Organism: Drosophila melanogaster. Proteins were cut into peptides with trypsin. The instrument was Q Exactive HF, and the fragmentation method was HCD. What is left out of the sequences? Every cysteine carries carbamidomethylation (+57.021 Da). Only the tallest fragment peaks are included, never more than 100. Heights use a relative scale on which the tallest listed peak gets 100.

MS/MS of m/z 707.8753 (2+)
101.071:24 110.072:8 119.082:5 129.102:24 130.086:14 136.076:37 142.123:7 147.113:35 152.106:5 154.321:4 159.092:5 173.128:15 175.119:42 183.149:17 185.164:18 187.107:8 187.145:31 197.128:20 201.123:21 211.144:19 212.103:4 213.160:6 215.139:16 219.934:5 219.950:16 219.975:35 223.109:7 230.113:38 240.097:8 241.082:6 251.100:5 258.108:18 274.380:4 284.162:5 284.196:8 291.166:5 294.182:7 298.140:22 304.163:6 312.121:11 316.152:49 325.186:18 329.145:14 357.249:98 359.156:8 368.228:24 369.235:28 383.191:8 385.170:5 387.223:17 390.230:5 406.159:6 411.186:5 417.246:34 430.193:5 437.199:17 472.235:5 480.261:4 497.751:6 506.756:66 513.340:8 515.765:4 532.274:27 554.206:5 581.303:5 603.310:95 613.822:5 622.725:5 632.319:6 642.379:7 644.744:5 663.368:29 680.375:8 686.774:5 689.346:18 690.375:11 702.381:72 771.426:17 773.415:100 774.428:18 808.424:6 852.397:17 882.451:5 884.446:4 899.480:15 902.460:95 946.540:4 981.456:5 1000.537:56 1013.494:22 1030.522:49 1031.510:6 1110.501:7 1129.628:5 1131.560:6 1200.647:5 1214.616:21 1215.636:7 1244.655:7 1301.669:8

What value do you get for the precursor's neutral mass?
1413.736 Da, found by subtracting 1.00728 from the m/z and multiplying the difference by 2.

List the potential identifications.
ISDVTQEEGVPLK
Match confidence: very strong

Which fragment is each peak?
147.113 = y1+, 357.249 = y3+, 513.340 = y5+, 642.379 = y6+, 771.426 = y7+, 899.480 = y8+, 1000.537 = y9+, 1214.616 = y11+, 1301.669 = y12+, 201.123 = b2+, 316.152 = b3+, 129.102 = y1-H2O+, 130.086 = y1-NH3+, 882.451 = y8-NH3+, 298.140 = b3-H2O+, 173.128 = a2+, 359.156 = internal TQE, 383.191 = internal EGVP, 101.071 = imm. Q

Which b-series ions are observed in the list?
b2 and b3.

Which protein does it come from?
GH05102p (CT10168, Q9VR44), residues 478 to 490.

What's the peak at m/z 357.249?
m/z 357.249 represents y3+, namely the last 3 residues (PLK), charge 1+.

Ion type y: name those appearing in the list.
y1, y3, y5, y6, y7, y8, y9, y11 and y12.